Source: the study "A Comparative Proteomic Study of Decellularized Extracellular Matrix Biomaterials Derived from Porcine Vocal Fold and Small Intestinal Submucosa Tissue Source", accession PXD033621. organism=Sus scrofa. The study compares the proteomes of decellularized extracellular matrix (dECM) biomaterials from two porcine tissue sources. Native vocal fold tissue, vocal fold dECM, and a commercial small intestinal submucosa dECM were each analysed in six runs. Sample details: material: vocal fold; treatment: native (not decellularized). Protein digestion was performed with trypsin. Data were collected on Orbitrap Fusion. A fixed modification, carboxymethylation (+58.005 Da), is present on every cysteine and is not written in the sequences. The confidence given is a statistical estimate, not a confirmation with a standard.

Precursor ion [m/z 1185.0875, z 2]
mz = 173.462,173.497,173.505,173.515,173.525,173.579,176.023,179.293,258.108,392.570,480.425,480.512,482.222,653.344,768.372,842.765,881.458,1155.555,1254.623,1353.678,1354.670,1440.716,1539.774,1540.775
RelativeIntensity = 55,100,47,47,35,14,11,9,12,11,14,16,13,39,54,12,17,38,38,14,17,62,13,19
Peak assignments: 653.344 y5 | 768.372 y6 +N[Deamidated] | 881.458 y7 +L | 1155.555 y9 +CL | 1254.623 y10 +V | 1353.678 y11 +V | 1440.716 y12 +S | 1539.774 y13 +V | 258.108 b2 +EQ | 482.222 b4-H2O | 1354.670 y11 M+1 | 1540.775 y13 M+1
Possible identities:
- EQLETQTVSVVCLLN[Deamidated]SFFPR, 90%
Elemental formula: C105H165N25O35S; Monoisotopic mass: 2368.1621 Da; Bond coverage: 9 of 19; Order not fixed by the main ion series: E1-Q2, L3-T7, C12-L13, S16-R20